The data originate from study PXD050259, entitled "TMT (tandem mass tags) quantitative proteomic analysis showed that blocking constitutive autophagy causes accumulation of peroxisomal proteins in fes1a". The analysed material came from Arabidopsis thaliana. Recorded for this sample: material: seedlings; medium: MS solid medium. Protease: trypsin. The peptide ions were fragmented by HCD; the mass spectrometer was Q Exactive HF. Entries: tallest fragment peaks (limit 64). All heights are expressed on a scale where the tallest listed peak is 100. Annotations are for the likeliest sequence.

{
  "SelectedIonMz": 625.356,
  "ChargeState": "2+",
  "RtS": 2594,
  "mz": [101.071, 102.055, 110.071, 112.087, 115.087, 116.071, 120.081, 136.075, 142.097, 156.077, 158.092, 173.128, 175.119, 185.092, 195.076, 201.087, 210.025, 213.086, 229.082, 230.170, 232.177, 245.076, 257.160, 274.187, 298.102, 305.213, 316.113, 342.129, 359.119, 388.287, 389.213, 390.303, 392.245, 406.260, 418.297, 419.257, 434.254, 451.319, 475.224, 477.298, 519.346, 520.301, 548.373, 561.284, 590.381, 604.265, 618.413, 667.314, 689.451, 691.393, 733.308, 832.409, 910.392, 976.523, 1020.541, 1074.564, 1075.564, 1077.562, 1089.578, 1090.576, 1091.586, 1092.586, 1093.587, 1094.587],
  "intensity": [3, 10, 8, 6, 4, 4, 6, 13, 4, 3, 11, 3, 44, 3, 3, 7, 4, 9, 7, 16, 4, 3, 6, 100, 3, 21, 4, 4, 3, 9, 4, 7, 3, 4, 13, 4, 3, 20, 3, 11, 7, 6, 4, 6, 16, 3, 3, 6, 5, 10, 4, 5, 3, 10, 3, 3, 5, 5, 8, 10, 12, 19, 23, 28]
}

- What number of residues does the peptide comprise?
  The peptide has 9 residues.

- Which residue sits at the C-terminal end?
  It is arginine (R).

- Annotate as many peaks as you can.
  274.19 y2
175.12 y1
305.21 intact tag
418.30 b1
158.09 y1-17
976.52 b7
102.06 imm. E
390.30 a1
519.35 b2
112.09 imm. R-17
257.16 y2-17
832.41 y8
389.21 y3
359.12 GGED internal
618.41 b3

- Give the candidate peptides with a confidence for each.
  (tmtpro)-ITVGGEDVR
How sure: 99%

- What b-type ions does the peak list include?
  b1, b2, b3 and b7.

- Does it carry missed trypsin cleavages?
  None were missed.

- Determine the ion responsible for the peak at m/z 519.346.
  The peak at m/z 519.346 comes from b2, that is, the first 2 residues (IT), charge 1+.

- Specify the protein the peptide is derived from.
  ABC transporter B family member 28 (ABCB28, Q8LPQ6), residues 529 to 537; it is shared, with other genes numbering 3.